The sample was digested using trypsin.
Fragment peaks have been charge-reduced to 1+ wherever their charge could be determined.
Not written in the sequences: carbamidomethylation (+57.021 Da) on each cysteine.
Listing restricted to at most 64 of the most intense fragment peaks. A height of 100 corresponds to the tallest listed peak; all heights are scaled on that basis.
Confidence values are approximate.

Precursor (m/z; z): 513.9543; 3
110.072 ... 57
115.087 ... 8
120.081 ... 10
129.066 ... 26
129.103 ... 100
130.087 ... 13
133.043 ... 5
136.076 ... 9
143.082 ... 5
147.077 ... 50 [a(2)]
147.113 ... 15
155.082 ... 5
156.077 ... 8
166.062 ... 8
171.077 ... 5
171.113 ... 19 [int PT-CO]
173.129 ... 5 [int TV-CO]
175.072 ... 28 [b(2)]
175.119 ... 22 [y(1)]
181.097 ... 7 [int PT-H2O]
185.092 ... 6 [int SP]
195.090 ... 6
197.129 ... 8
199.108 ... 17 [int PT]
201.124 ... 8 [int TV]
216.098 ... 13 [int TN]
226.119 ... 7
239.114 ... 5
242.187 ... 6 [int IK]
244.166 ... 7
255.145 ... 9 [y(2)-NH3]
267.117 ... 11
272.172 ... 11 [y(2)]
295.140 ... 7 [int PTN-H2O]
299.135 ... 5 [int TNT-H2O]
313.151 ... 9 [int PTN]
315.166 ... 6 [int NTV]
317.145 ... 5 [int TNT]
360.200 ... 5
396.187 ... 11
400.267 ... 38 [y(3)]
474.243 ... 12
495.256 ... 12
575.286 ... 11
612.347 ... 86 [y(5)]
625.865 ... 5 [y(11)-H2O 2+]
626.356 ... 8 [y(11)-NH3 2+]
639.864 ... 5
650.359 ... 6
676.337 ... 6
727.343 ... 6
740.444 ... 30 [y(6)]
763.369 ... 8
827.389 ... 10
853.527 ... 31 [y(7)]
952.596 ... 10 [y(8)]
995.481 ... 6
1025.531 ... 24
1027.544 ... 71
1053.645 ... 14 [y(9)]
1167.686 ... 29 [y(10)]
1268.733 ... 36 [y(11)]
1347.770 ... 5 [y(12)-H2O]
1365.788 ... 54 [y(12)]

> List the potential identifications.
{"SSPTNTVIKPDKPR": "99%"}

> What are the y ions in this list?
y1, y2, y3, y5, y6, y7, y8, y9, y10, y11 and y12.

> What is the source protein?
SFRICE_039875 (LOC118268343, A0A2H1WKD6, Spodoptera frugiperda), residues 77 to 90.